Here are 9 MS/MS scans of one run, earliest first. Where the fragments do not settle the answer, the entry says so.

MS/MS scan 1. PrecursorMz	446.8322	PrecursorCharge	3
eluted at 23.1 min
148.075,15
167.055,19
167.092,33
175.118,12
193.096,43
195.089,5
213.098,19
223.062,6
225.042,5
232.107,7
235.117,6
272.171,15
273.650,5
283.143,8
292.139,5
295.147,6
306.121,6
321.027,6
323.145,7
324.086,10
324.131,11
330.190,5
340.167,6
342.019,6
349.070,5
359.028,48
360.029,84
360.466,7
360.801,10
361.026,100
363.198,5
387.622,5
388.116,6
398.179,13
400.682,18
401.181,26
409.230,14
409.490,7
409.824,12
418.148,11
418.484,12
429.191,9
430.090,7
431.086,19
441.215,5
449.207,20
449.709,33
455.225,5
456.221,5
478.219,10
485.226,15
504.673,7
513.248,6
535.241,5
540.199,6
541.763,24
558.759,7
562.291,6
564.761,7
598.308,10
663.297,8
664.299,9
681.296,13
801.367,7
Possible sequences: unassigned

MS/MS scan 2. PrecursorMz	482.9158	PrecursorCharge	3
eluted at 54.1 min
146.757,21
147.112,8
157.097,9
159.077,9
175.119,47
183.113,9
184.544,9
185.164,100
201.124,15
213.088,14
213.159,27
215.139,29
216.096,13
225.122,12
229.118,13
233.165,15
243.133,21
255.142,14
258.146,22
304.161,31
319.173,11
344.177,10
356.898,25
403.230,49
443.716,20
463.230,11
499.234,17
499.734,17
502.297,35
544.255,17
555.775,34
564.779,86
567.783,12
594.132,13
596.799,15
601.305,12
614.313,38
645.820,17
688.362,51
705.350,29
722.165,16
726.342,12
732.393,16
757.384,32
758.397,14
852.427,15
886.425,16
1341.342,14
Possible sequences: none found

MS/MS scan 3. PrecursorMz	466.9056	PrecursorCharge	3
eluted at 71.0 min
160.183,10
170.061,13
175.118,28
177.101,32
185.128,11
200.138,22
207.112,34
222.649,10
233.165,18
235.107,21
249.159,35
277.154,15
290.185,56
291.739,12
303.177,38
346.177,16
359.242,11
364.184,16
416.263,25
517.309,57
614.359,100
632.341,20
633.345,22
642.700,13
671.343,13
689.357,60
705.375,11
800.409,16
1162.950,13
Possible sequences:
1. LYSFAQGDTLQR [near certain]
Share of listed intensity explained: 50% | Cleavages seen: 8 of 11
Labelled peaks: [(175.12, "y(1)"), (207.11, "int SF-28"), (235.11, "int SF"), (249.16, "a(2)"), (277.15, "b(2)"), (303.18, "y(2)"), (346.18, "b(3)-18"), (364.18, "b(3)"), (416.26, "y(3)"), (517.31, "y(4)"), (632.34, "y(5)"), (671.34, "y(6)-18"), (689.36, "y(6)")]

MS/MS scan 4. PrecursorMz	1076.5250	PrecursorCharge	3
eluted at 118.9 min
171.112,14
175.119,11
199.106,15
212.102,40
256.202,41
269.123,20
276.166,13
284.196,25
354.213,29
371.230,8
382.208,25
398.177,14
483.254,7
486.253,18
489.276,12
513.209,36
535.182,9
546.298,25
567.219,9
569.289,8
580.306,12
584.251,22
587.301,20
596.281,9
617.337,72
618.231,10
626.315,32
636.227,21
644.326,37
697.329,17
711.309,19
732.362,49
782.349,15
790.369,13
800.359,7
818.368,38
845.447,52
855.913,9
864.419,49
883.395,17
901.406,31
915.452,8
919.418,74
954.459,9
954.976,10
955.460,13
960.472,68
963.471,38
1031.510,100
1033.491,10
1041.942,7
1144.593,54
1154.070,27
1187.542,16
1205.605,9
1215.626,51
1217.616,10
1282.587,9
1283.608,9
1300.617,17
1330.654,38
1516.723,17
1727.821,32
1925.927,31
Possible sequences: none found

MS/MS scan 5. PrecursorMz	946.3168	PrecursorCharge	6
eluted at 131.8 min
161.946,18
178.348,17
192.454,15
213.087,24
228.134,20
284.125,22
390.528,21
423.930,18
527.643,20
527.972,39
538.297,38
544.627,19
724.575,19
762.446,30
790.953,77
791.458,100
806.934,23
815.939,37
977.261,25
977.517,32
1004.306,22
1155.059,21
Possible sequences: unassigned

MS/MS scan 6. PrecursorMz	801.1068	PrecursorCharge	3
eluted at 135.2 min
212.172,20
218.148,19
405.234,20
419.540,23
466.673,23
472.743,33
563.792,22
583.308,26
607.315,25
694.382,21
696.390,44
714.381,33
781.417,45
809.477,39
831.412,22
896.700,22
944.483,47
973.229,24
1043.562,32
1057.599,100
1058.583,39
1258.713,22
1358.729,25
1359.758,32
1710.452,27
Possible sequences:
1. LPQSNLQYVTSITFLLTTYAK [very likely]
Share of listed intensity explained: 47% | Cleavages seen: 8 of 20
Labelled peaks: [(218.15, "y(2)"), (405.23, "y(7)^2"), (583.31, "y(5)"), (696.39, "y(6)"), (781.42, "b(7)"), (809.48, "y(7)"), (944.48, "b(8)"), (1043.56, "b(9)"), (1057.60, "y(9)")]

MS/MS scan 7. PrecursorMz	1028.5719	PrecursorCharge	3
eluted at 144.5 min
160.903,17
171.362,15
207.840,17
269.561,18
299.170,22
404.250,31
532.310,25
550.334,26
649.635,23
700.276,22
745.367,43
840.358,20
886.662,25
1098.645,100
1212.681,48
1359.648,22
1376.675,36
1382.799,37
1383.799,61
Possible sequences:
1. GNTGGGC(+57.02)LLTFGLQILVGINPTAALIQGTVK [toss-up]
Labelled peaks: [(299.17, "int GLQ"), (404.25, "y(4)"), (532.31, "y(5)"), (700.28, "b(8)-17"), (1098.65, "y(11)"), (1212.68, "y(12)"), (1359.65, "b(14)-17"), (1376.68, "b(14)"), (1382.80, "y(14)"), (1383.80, "y(14) iso1")]

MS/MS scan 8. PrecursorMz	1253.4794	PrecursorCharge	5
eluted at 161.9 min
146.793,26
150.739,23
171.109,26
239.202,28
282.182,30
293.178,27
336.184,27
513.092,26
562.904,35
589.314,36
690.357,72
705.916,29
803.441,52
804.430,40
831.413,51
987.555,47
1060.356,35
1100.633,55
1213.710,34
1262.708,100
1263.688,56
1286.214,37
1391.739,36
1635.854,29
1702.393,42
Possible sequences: no peptide assigned

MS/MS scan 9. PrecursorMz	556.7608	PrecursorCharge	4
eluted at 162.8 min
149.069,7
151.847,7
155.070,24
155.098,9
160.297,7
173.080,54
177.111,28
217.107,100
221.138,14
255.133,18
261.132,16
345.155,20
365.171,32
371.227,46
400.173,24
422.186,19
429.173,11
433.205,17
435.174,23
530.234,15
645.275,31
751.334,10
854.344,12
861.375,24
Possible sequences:
1. IC(+57.02)ANHLVGSGMSVQEHAGNDK [toss-up]
Labelled peaks: [(217.11, "y(4)^2"), (345.16, "b(3)"), (433.21, "y(4)")]

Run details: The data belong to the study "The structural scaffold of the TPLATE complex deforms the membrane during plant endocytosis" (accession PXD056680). The specimen is from Arabidopsis thaliana. The peptides come from proteins digested with trypsin.